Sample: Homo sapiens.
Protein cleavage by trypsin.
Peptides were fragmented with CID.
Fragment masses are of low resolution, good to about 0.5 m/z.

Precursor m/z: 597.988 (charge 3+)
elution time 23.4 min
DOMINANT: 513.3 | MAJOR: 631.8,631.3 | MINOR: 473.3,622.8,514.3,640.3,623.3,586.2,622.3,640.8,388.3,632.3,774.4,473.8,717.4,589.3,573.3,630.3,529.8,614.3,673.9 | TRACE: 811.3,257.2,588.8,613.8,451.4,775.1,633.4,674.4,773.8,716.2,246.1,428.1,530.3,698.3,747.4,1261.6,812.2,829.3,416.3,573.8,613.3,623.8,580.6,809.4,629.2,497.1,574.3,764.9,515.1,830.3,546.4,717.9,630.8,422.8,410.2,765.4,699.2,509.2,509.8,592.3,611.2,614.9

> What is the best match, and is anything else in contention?
EDNSSNSLK(tmtpro)PGLAR
How sure: 0.99

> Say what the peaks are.
y2 = 246.1; y5 2+ = 257.2; y4 = 416.3; b4-H2O = 428.1; y5 = 513.3; y5 isotope = 514.3; y7 2+ = 529.8; y8 2+ = 573.3; b6-H2O = 629.2; b9-H2O 2+ = 631.3; b9 2+ = 640.3; y10 2+ = 673.9; b7-H2O = 716.2; b13 2+ = 809.4; b9-H2O = 1261.6

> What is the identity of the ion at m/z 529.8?
Peak at m/z 529.8, assigned y7 2+: the last 7 residues (LKPGLAR), charge 2+.

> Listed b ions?
b9 and b13.